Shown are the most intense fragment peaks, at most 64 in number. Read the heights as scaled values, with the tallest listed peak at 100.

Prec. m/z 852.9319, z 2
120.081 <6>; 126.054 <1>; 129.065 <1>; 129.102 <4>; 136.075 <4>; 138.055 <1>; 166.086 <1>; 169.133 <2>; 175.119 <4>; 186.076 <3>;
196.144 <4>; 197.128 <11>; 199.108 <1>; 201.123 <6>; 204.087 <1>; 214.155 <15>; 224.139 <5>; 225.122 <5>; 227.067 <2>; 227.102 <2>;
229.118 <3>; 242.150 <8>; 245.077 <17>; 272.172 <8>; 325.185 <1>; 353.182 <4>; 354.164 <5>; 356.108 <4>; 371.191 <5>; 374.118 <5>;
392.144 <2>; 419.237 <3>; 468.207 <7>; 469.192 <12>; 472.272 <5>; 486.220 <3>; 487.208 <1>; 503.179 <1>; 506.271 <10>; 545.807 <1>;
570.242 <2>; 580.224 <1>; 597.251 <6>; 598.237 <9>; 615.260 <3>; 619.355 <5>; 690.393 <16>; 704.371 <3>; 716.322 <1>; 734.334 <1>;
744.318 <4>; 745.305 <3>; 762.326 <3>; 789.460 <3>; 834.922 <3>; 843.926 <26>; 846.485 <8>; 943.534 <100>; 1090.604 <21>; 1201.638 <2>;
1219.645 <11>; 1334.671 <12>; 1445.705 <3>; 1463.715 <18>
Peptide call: QLEDEFPGVAISFPR
Match confidence: very strong, 99%
PTMs: none; Explained intensity: 88%; Neutral mass: 1703.849 Da
Marked peaks: 175.119 (y1+), 272.172 (y2+), 419.237 (y3+), 506.271 (y4+), 619.355 (y5+), 690.393 (y6+), 789.460 (y7+), 846.485 (y8+), 943.534 (y9+), 472.272 (y9++), 1090.604 (y10+), 545.807 (y10++), 1219.645 (y11+), 1334.671 (y12+), 1463.715 (y13+), 242.150 (b2+), 371.191 (b3+), 486.220 (b4+), 615.260 (b5+), 762.326 (b6+), 1201.638 (y11-H2O+), 1445.705 (y13-H2O+), 224.139 (b2-H2O+), 225.122 (b2-NH3+), 353.182 (b3-H2O+), 354.164 (b3-NH3+), 468.207 (b4-H2O+), 469.192 (b4-NH3+), 597.251 (b5-H2O+), 598.237 (b5-NH3+), 744.318 (b6-H2O+), 745.305 (b6-NH3+), 214.155 (a2+), 734.334 (a6+), 843.926 (prec-H2O++), 201.123 (internal IS), 227.067 (internal ED-H2O), 245.077 (internal ED), 325.185 (internal PGVA), 356.108 (internal EDE-H2O), 374.118 (internal EDE), 392.144 (internal DEF), 120.081 (F immonium)

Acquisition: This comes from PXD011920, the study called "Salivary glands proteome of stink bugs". Proteolysis was carried out with trypsin. Instrument = Q Exactive Plus.